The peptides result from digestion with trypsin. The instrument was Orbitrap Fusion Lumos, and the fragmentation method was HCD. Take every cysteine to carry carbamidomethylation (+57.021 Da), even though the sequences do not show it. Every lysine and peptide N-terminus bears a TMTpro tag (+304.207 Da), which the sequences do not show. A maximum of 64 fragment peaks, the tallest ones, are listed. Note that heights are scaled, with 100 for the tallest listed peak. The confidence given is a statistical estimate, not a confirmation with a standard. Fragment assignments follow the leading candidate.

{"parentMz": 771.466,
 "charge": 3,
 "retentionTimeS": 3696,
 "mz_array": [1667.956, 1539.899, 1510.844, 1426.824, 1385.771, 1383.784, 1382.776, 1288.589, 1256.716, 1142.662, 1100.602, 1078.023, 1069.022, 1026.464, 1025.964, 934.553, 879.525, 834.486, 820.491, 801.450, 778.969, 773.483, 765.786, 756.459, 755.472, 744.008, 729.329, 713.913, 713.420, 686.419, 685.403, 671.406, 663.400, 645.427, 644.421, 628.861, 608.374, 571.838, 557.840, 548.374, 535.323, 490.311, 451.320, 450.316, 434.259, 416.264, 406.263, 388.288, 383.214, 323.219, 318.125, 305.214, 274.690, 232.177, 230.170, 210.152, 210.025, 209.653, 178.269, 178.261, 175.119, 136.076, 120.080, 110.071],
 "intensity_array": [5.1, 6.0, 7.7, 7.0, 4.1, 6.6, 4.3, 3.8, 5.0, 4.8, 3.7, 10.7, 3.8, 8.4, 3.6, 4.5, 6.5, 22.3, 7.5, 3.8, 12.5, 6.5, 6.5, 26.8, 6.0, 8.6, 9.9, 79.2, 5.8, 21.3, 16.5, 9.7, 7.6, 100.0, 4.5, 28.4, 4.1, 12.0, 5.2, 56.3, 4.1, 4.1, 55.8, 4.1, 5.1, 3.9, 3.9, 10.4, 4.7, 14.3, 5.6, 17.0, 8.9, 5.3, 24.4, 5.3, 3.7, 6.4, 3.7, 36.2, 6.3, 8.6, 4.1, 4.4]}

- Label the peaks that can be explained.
  120.080 imm F
274.690 y2 2+
305.214 intact tag
323.219 y3 2+
406.263 a1
434.259 b1
451.320 y1
548.374 y2
571.838 b4 2+
628.861 b5 2+
645.427 y3
685.403 b6 2+
713.913 b7 2+
755.472 y4-H2O
756.459 y4-NH3
765.786 prec-NH3 3+
773.483 y4
834.486 b9 2+
1142.662 b4
1256.716 b5
1426.824 b7
1539.899 b8
1667.956 b9

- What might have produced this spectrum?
  EKFENLGIQPPK (very strong)